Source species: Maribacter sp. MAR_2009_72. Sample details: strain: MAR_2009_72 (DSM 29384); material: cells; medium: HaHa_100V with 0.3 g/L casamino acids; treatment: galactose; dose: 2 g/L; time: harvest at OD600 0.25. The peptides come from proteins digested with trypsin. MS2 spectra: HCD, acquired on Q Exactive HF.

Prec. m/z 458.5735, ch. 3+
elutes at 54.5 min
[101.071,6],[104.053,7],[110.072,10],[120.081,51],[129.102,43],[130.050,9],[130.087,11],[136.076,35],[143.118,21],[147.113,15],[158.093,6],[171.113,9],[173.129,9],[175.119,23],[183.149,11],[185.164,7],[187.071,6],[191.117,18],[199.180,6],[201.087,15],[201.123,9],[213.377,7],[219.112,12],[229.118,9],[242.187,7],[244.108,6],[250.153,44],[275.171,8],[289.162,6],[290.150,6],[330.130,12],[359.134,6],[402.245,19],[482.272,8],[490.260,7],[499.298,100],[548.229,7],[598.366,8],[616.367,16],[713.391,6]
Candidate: AFAEEIDVPLNR
Certainty: confident, 99%
Chemical formula: C61H96N16O20
Precursor mass error: -0.0 ppm
Explained intensity: 58%
Bonds covered: 9 of 11
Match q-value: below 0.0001
Precursor neutral mass: 1372.699 Da
Matched peaks:
immonium F 120.081
y1-NH3 158.093
y1 175.119
a2 191.117
int. AE 201.087
int. ID-CO 201.123
b2 219.112
int. ID 229.118
y4²⁺ 250.153
y2 289.162
b3 290.150
int. AEE 330.130
y3 402.245
y4-NH3 482.272
y4 499.298
b5 548.229
y5 598.366
y6 713.391